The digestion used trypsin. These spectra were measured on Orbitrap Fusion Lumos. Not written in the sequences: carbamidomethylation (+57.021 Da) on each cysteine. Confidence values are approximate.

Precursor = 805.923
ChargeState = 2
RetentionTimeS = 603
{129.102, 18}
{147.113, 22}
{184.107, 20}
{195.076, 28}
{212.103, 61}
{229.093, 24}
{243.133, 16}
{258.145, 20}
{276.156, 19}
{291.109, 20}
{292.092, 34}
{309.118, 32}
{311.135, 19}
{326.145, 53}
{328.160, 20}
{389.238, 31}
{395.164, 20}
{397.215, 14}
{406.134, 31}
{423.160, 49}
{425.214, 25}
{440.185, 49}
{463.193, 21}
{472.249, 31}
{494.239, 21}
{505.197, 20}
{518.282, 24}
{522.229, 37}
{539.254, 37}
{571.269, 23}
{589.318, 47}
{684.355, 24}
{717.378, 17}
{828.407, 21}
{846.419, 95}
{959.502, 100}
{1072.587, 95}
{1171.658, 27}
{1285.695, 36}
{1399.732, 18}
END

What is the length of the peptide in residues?
Residue count: 14.

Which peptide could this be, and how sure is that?
NPNNVLIEQAELEK (very strong)

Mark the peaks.
  129.102 y(1)-H2O
  147.113 y(1)
  184.107 a(2)
  195.076 b(2)-NH3
  212.103 b(2)
  229.093 internal NN
  243.133 internal IE
  258.145 y(2)-H2O
  276.156 y(2)
  309.118 b(3)-NH3
  326.145 b(3)
  328.160 internal NNV
  389.238 y(3)
  423.160 b(4)-NH3
  425.214 internal PNNV
  440.185 b(4)
  518.282 y(4)
  522.229 b(5)-NH3
  539.254 b(5)
  589.318 y(5)
  717.378 y(6)
  828.407 y(7)-H2O
  846.419 y(7)
  959.502 y(8)
  1072.587 y(9)
  1171.658 y(10)
  1285.695 y(11)
  1399.732 y(12)